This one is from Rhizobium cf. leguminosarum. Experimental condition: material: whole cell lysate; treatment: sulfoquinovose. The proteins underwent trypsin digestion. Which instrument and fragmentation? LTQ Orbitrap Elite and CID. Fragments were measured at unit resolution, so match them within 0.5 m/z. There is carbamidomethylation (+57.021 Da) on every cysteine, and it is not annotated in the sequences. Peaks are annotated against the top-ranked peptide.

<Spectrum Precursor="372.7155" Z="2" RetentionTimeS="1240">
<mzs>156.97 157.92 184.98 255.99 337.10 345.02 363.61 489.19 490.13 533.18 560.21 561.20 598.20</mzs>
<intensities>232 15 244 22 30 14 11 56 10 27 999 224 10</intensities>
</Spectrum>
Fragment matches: y5 489.19, y6 560.21, y7(2+) 337.10, b2 184.98, b3 255.99, b7 598.20, a2 156.97, y5 iso1 490.13, y6 iso1 561.20
Best hit: ALADAGVK [70%]; AIADQVK [25%]
More than one sequence is compatible with the scan.